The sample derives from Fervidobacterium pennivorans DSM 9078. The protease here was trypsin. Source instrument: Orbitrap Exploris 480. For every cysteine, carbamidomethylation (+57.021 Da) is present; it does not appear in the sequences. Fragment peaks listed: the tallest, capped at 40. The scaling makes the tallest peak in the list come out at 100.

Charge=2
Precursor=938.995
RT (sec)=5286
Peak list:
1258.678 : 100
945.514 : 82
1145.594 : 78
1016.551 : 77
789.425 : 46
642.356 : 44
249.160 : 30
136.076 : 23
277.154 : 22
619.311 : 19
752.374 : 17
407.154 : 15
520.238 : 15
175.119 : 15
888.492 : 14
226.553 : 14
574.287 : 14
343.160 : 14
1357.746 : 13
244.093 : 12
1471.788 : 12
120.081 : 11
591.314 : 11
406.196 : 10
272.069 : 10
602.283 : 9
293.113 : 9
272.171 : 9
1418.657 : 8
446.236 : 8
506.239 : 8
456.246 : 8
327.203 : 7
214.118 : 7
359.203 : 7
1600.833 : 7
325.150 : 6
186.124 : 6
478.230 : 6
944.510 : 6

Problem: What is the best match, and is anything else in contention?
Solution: LYENVLEAGVFPVSSPR
Probability: 0.99

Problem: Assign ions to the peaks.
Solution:
120.081  imm(F)
136.076  imm(Y)
175.119  y1
186.124  internal NV-CO
214.118  internal NV
244.093  internal EN
249.160  a2
272.171  y2
277.154  b2
293.113  internal YE
325.150  internal ENV-H2O
327.203  internal NVL
343.160  internal ENV
359.203  y3
406.196  b3
407.154  internal YEN
446.236  y4
456.246  internal ENVL
520.238  b4
591.314  a5
602.283  b5-NH3
619.311  b5
642.356  y6
789.425  y7
888.492  y8
945.514  y9
1016.551  y10
1145.594  y11
1258.678  y12
1357.746  y13
1471.788  y14
1600.833  y15

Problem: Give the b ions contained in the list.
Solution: b2, b3, b4 and b5.

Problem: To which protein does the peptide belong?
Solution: Nucleotide sugar dehydrogenase (Ferpe_0090, H9U9Q9), residues 194 to 210.